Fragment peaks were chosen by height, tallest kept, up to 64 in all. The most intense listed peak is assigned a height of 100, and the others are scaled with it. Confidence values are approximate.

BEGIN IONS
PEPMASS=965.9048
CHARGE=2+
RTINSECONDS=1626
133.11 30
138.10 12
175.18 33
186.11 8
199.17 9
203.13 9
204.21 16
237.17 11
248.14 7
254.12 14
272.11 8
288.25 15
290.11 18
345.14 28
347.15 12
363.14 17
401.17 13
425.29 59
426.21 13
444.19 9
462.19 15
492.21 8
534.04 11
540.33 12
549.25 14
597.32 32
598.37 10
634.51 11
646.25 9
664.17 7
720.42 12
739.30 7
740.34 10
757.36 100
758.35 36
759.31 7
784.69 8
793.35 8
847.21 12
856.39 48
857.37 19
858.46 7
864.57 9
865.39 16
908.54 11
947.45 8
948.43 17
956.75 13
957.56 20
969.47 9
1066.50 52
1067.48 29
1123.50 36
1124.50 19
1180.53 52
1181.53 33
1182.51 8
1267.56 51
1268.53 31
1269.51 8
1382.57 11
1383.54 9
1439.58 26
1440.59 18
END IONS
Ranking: {"DSC(cam)Q(deam)GDSGGPLVC(cam)GDHLR": "99%"}
Modified residues: carbamidomethylation on C3, deamidation on Q4 and carbamidomethylation on C13
Theoretical neutral mass: 1929.7945 Da
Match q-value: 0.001
From protein: Kallikrein-6 (KLK6, Q92876)
Position in protein: 191-208
Marked peaks: 175.18 -> y1, 203.13 -> b2, 288.25 -> y2, 345.14 -> b3-H2O, 363.14 -> b3, 425.29 -> y3, 426.21 -> y3 13C, 492.21 -> b4, 534.04 -> y9^2, 540.33 -> y4, 549.25 -> b5, 597.32 -> y5, 598.37 -> y5 13C, 634.51 -> y12^2, 646.25 -> b6-H2O, 664.17 -> b6, 720.42 -> y14^2, 739.30 -> y6-H2O, 740.34 -> y6-NH3, 757.36 -> y6, 758.35 -> y6 13C, 784.69 -> y15^2, 847.21 -> b9-H2O, 856.39 -> y7, 857.37 -> y7 13C, 865.39 -> b9, 908.54 -> y17^2, 956.75 -> precursor-H2O^2, 969.47 -> y8, 1066.50 -> y9, 1067.48 -> y9 13C, 1123.50 -> y10, 1124.50 -> y10 13C, 1180.53 -> y11, 1181.53 -> y11 13C, 1267.56 -> y12, 1268.53 -> y12 13C, 1382.57 -> y13, 1383.54 -> y13 13C, 1439.58 -> y14, 1440.59 -> y14 13C

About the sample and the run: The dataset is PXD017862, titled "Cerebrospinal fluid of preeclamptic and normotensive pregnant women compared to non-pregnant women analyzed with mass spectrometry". Species: Homo sapiens. The sample: material: cerebrospinal fluid. Digestion protease: trypsin. Instrument and fragmentation method: Orbitrap Fusion Lumos, HCD. Low-resolution MS/MS; allow 0.5 m/z on fragment masses.